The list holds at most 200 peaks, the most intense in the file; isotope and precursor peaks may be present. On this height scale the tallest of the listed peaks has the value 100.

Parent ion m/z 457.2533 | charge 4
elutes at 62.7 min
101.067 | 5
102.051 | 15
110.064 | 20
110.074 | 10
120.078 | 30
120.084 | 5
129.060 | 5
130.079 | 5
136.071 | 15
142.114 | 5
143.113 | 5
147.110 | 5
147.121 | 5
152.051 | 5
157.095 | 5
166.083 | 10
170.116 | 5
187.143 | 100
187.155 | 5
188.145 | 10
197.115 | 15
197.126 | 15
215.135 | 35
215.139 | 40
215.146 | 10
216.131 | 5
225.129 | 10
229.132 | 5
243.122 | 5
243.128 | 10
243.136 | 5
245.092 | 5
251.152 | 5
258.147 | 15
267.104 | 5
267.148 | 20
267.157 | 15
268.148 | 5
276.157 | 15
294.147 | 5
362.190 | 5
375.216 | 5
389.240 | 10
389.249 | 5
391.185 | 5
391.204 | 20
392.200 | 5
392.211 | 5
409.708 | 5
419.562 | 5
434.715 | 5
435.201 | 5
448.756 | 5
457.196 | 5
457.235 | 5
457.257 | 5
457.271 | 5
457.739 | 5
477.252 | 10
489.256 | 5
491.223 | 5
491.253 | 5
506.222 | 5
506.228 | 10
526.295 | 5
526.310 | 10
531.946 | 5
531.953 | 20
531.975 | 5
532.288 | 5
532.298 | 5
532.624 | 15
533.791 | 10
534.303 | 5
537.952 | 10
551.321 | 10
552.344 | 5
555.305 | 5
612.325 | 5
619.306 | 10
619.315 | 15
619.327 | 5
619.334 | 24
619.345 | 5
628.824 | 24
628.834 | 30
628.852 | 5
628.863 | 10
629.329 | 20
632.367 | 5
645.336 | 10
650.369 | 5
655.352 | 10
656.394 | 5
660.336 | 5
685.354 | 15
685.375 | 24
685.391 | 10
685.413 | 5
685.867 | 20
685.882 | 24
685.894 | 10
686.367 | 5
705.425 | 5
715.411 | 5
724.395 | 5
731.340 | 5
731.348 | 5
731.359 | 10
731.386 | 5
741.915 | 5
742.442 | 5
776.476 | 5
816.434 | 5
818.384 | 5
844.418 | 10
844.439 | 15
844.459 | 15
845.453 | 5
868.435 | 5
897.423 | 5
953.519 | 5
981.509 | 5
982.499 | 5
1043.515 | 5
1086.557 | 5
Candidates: {"TLEILGRPGAYEHLEK": "99%"}
Elemental formula: C82H132N22O25; Mass error: +5.8 ppm; Matched intensity: 26%; Bonds covered: 11 of 15; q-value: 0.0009; Protein match: Glutamate-1-semialdehyde 2,1-aminomutase, chloroplastic (GSA, Q39566); Protein's organism: Chlamydomonas reinhardtii; Precursor neutral mass: 1824.984 Da; Residues whose order the peaks leave open: T1-L2, G6-R7, P8-A10
Annotation:
187.143,a2
215.139,b2
628.824,y11 2+
685.375,y12 2+
197.126,b2-H2O
258.147,y2-H2O
276.157,y2
110.074,imm(H)
188.145,a2 isotope
389.240,y3
537.952,y14 3+
655.352,y5
147.110,y1
409.708,y6 2+
526.295,y4
552.344,b5-H2O
741.915,y13 2+
1043.515,y9

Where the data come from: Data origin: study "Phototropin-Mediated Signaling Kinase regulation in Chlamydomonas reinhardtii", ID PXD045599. organism=Chlamydomonas reinhardtii. Digestion protease: trypsin. For these measurements the instrument was TripleTOF 5600.